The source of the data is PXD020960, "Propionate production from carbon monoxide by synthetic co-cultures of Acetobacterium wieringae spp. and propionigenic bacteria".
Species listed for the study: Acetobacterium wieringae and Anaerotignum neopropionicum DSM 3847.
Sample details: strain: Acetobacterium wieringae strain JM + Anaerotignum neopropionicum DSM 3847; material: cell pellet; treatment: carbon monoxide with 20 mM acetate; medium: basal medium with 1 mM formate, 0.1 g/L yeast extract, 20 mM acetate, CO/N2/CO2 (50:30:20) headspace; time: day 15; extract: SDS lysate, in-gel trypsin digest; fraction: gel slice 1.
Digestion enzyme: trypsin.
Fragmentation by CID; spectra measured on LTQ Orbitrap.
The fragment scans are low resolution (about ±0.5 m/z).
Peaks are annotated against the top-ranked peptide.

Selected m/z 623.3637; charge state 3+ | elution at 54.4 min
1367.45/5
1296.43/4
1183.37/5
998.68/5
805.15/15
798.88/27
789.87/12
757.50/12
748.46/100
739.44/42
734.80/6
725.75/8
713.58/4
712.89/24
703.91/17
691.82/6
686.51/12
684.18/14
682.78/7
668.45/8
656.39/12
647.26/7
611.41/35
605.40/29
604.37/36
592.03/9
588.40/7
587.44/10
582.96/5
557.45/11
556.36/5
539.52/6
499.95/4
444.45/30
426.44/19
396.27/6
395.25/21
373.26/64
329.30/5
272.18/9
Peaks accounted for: 272.18 -> y2, 373.26 -> y3, 444.45 -> y4, 557.45 -> y5, 686.51 -> y6, 757.50 -> y7, 713.58 -> b6, 998.68 -> b9, 499.95 -> b9²⁺, 556.36 -> b10²⁺, 592.03 -> b11²⁺, 656.39 -> b12²⁺, 712.89 -> b13²⁺, 748.46 -> b14²⁺, 798.88 -> b15²⁺, 539.52 -> y5-H2O, 668.45 -> y6-H2O, 805.15 -> y15-H2O²⁺, 582.96 -> b11-H2O²⁺, 703.91 -> b13-H2O²⁺, 739.44 -> b14-H2O²⁺ or y7-H2O
Proposed sequence: IKTPC(+57.02)LLTAIAELATPR
Certainty: 99%
Also possible: none in contention
Formula: C83H146N22O24S
Theoretical neutral mass: 1867.0601 Da
Intensity explained: 63%
Backbone bonds with an ion: 8 of 16
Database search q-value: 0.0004